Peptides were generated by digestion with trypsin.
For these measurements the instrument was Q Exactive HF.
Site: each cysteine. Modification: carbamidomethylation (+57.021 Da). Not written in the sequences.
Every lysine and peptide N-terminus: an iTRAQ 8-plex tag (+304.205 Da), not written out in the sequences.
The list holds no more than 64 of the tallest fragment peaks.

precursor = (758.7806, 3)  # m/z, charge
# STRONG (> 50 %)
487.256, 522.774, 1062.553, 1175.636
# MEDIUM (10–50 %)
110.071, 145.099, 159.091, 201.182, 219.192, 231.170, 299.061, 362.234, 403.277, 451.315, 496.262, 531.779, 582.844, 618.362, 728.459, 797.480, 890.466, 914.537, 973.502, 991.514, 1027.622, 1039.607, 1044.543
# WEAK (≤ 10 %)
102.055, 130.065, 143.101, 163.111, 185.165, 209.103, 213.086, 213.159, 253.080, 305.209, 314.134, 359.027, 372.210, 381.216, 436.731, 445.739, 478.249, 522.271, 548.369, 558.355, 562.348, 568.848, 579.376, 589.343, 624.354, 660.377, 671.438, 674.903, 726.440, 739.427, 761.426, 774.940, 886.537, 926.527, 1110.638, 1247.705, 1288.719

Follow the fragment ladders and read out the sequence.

The 3+ precursor at m/z 758.7806 corresponds to a neutral mass of 2273.320 Da.

The y ladder begins at 19.018 (water plus a proton) and is read from the C-terminus:
y1 451.315: +432.297 = K(+304.21)
y2 579.376: +128.061 = Q
y3 726.440: +147.064 = F
y4 797.480: +71.040 = A
y5 926.527: +129.047 = E
y6 1039.607: +113.080 = L/I
y7 1110.638: +71.031 = A
y8 1247.705: +137.067 = H
MH+ minus the last y ion: 1026.62 = an open gap

Take a proton (1.007) as the start and read the b series from the N-terminus:
b1 362.234: +361.227 = G with the terminal +304.21
b3 558.355: +196.121 = a mass that would fit P + V
b4 671.438: +113.083 = L/I
b5 728.459: +57.021 = G
b6 914.537: +186.078 = W
b7 1027.622: +113.085 = L/I

The steps fix G[gap 196.121]LGWLHALEAFQK, where a mass stands for residues that they leave open. I and L are not distinguished.

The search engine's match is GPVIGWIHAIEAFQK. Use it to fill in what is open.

196.121 Da is PV, whose residues add up to 196.121.
Its calculated mass is 2273.315 Da, and the precursor gives 2273.320.

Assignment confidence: very strong
Matched peaks: 451.315 is y1+, 579.376 is y2+, 726.440 is y3+, 797.480 is y4+, 926.527 is y5+, 1039.607 is y6+, 1110.638 is y7+, 1247.705 is y8+, 624.354 is y8++, 362.234 is b1+, 558.355 is b3+, 671.438 is b4+, 728.459 is b5+, 914.537 is b6+, 1027.622 is b7+, 582.844 is b8++, 618.362 is b9++, 674.903 is b10++, 739.427 is b11++, 774.940 is b12++, 562.348 is y2-NH3+, 886.537 is a6+, 102.055 is imm E, 110.071 is imm H, 159.091 is imm W